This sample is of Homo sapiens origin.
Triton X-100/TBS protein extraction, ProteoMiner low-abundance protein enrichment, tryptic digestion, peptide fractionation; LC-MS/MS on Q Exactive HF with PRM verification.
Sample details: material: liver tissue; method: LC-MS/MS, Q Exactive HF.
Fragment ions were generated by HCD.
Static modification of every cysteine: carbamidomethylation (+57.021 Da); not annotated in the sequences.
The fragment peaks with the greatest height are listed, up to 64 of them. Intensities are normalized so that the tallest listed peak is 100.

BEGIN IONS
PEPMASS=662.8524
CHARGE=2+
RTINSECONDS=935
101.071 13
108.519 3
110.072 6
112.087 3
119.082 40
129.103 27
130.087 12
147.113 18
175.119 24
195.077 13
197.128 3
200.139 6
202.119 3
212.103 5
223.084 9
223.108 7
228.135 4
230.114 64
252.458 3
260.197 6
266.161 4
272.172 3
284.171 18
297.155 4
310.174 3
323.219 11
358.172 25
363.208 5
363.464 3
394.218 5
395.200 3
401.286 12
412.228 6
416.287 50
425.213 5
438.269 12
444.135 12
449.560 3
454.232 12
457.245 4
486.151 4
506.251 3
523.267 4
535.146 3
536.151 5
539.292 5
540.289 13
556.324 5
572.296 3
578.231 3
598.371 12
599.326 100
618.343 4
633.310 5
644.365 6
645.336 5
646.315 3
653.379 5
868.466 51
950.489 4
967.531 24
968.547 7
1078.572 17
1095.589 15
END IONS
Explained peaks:
147.113,y1
284.171,y2
412.228,y3
540.289,y4
653.379,y5
868.466,y7
967.531,y8
1095.589,y9
230.114,b2
358.172,b3
457.245,b4
129.103,y1-H2O
130.087,y1-NH3
266.161,y2-H2O
394.218,y3-H2O
395.200,y3-NH3
523.267,y4-NH3
1078.572,y9-NH3
539.292,y9-H2O++
212.103,b2-H2O
202.119,a2
101.071,immonium Q
110.072,immonium H
Assignment: TQQVSQIQQHK
Estimated probability: 99%
Alternative assignments: n/a
PTMs: none
Formula: C55H93N19O19
Cleavages seen: 8 of 10
Source protein: General vesicular transport factor p115 (USO1, O60763)
Location: 688-698
Observed mass: 1323.690 Da
Residues whose order the peaks leave open: T1-Q2, S5-Q6